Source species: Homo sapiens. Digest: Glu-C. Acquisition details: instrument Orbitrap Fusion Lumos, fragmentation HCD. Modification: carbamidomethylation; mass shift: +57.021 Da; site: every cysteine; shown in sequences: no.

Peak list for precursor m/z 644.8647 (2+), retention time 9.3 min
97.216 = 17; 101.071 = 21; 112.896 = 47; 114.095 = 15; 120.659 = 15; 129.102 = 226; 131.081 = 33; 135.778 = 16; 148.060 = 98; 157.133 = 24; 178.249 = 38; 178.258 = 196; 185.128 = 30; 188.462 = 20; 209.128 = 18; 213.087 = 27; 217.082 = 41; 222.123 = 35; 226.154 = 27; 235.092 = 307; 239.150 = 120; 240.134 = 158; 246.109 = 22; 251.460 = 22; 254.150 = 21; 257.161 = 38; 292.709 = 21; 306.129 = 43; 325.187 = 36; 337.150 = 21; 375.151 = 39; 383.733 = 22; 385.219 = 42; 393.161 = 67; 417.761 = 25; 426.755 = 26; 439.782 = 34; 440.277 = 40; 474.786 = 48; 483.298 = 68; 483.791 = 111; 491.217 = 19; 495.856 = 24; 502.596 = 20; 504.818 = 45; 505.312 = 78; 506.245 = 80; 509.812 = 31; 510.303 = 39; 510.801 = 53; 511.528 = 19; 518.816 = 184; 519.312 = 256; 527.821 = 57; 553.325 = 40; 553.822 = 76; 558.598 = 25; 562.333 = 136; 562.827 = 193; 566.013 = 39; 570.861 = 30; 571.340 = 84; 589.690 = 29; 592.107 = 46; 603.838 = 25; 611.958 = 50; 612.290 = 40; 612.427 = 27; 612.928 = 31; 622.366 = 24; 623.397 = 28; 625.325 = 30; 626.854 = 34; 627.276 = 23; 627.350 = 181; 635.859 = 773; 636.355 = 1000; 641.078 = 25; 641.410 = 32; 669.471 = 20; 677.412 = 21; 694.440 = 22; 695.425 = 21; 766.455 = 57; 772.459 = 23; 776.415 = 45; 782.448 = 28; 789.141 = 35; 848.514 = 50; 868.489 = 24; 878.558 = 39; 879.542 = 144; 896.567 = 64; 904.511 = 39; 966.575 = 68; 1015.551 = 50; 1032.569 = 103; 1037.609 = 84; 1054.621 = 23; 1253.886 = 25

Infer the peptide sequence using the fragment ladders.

The precursor ion (m/z 644.8647, charge 2+) has a neutral mass of 1287.715 Da.

y series read C-terminus first; origin at water plus a proton (19.018):
y1 148.060: +129.042 = E
y2 235.092: +87.032 = S
y3 306.129: +71.037 = A
y4 393.161: +87.032 = S
y5 506.245: +113.084 = L/I
y ion 776.415: +270.170 = a gap, not read here
y ion 904.511: +128.096 = K
y ion 1032.569: +128.058 = Q
Subtracting the last y ion from MH+: 256.15 = a gap that fits K + Q (order open)

In the b series, reading runs from the N-terminus and begins at a proton (1.007):
b2 257.161: +256.154 = a gap that fits K + Q (order open)
b3 385.219: +128.058 = Q
b5 641.410: +256.191 = possibly K + K
b ion 896.567: +255.157 = a gap that fits R + V (order open)

Across the two ladders, b 641.410 to the complement of y 776.415: 128.10 = K
Across the two ladders, b 641.410 to the complement of y 506.245: 142.07 = possibly A + A

Reading, N- to C-terminus: <gap 256.154>QKK<gap 142.07>LSASE (unresolved stretches are given as masses). Any L could be I.

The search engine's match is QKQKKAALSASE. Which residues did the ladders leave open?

QK weighs 256.154, for the gap of 256.154.
AA weighs 142.074, for the gap of 142.07.
The peptide's calculated mass is 1287.715 Da.

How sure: near certain, 99%
Annotated peaks: a1 (101.071) | y1 (148.060) | int(AL-CO) (157.133) | int(AL) (185.128) | y2-H2O (217.082) | y2 (235.092) | b2-H2O (239.150) | b2-NH3 (240.134) | int(SAS) (246.109) | b2 (257.161) | y3 (306.129) | y4-H2O (375.151) | b7-NH3++ (383.733) | b3 (385.219) | y4 (393.161) | b8-H2O++ (439.782) | b8-NH3++ (440.277) | b9-H2O++ (483.298) | b9-NH3++ (483.791) | y5 (506.245) | b10-H2O++ (518.816) | b10-NH3++ (519.312) | b10++ (527.821) | b11-H2O++ (562.333) | b11-NH3++ (562.827) | b11++ (571.340) | b5-H2O (623.397) | precursor-H2O++ (635.859) | precursor-NH3++ (636.355) | b5 (641.410) | b6-H2O (694.440) | b6-NH3 (695.425) | b7-NH3 (766.455) | y8 (776.415) | b8-H2O (878.558) | b8-NH3 (879.542) | b8 (896.567) | y9 (904.511) | b9-NH3 (966.575) | y10-NH3 (1015.551) | y10 (1032.569) | b10-NH3 (1037.609)